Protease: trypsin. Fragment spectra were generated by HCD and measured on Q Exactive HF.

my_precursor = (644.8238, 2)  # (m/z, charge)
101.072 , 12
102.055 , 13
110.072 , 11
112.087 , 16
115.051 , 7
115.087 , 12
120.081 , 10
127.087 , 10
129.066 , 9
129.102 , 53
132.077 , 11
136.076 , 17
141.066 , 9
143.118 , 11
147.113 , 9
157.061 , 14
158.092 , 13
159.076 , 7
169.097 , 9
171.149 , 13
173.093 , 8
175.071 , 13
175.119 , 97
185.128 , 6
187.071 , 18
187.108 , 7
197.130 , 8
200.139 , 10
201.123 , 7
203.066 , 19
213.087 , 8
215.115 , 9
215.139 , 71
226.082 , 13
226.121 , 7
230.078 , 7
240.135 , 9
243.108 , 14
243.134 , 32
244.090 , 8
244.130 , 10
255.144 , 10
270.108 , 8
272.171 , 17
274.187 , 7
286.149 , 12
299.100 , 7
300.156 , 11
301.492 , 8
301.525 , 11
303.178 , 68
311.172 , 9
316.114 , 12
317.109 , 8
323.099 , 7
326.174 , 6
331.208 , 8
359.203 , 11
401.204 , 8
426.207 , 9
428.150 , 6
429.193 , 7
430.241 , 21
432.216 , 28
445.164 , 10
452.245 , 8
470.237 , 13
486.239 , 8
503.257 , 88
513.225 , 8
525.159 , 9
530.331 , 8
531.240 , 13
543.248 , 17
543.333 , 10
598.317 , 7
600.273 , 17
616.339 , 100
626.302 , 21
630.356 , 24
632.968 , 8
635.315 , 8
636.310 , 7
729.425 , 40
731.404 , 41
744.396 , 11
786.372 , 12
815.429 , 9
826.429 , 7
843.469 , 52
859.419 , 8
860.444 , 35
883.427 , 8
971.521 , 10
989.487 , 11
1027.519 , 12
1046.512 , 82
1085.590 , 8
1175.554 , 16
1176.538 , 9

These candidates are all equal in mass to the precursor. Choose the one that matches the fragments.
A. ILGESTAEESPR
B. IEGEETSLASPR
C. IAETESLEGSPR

Selected: B, IEGEETSLASPR. b and y ion matches: 4 for A, 15 for B and 5 for C.

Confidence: very high, 99%
Identified fragments: 102.055 = Imm-E; 112.087 = Imm-R-NH3; 158.092 = y1-NH3; 175.119 = y1; 215.139 = a2; 243.134 = b2; 255.144 = y2-NH3; 272.171 = y2; 300.156 = b3; 316.114 = int(EGE); 359.203 = y3; 401.204 = a4; 429.193 = b4; 430.241 = y4; 486.239 = y9-H2O++; 543.333 = y5; 630.356 = y6; 636.310 = p-NH3++; 731.404 = y7; 859.419 = b8; 860.444 = y8; 989.487 = y9; 1046.512 = y10; 1175.554 = y11